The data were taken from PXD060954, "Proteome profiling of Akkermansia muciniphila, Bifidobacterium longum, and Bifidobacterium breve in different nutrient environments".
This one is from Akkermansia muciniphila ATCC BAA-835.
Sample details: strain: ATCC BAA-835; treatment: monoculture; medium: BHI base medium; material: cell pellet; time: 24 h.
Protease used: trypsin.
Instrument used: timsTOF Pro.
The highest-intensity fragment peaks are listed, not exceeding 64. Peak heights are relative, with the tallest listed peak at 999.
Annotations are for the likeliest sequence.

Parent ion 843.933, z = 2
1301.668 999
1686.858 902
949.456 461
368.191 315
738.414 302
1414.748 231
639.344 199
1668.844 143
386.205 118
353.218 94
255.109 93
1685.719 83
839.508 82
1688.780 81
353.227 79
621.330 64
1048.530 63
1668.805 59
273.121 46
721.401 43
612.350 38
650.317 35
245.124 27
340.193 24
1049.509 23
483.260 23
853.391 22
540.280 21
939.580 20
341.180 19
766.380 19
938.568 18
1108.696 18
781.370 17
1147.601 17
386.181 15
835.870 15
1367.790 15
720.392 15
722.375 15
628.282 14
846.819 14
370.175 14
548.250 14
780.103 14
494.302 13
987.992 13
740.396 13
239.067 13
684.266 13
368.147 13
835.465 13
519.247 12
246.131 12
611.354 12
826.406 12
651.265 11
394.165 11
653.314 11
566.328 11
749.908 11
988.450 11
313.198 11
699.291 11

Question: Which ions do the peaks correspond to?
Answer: 650.317 [y7], 781.370 [y8 +M], 949.456 [y10 +PA], 1048.530 [y11 +V], 1147.601 [y12 +V], 1301.668 [y14 +PG], 1414.748 [y15 +L], 273.121 [b3 +NGT], 386.205 [b4 +L], 483.260 [b5 +P], 540.280 [b6 +G], 639.344 [b7 +V], 738.414 [b8 +V], 835.465 [b9 +P], 519.247 [y6-NH3], 255.109 [b3-H2O], 368.191 [b4-H2O], 621.330 [b7-H2O], 720.392 [b8-H2O], 721.401 [b8-NH3], 245.124 [a3], 611.354 [a7], 1686.858 [precursor], 353.218 [internal-PGVV]

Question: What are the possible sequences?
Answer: NGTLPGVVPAMNFGGGAK
Estimated probability: 0.99

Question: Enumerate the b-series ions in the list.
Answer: b3, b4, b5, b6, b7, b8 and b9.

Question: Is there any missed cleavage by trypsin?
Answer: None were missed.